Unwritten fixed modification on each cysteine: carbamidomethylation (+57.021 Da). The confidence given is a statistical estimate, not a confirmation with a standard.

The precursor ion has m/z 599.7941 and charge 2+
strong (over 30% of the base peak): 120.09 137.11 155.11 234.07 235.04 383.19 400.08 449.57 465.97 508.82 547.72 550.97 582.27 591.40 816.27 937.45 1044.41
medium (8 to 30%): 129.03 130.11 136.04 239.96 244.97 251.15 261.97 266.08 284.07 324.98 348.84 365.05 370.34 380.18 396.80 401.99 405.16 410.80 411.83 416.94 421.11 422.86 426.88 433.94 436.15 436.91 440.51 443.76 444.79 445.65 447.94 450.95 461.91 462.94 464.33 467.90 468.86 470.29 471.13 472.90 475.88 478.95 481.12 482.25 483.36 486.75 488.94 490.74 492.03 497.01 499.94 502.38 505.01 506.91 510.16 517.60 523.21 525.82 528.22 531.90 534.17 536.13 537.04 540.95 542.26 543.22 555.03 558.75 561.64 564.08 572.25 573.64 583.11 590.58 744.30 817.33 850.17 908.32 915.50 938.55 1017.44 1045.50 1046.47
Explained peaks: 155.11 is y1 +K[Label:13C(6)15N(2)], 284.07 is y2 +E, 383.19 is y3 +V, 937.45 is y8, 816.27 is b7, 1044.41 is b9 +VE, 137.11 is y1-H2O, 266.08 is y2-H2O, 244.97 is b2-NH3, 234.07 is a2, 120.09 is Imm-F, 817.33 is b7 isotope, 938.55 is y8 isotope, 1045.50 is b9 isotope
Best match: NFSER[Label:13C(6)15N(4)]GDVEK[Label:13C(6)15N(2)]
Confidence in the match: 99%
Lower-ranked matches: none close
Modified residues: a heavy SILAC label on R5 and a heavy SILAC label on K10
Chemical formula: C37[13C]12H77N9[15N]6O19
Calculated mass: 1197.5745 Da
Share of listed intensity explained: 23%
Bond coverage: 4 of 9
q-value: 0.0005
Residues the ladder does not order: N1-F2, S3-D7

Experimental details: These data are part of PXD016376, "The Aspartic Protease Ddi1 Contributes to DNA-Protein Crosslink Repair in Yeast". The biological source of the sample is Saccharomyces cerevisiae. Sample details: material: chromatin fraction. Protease used: trypsin. Data were collected with HCD fragmentation on Orbitrap Fusion. MS2 resolution: low (0.5 m/z tolerance).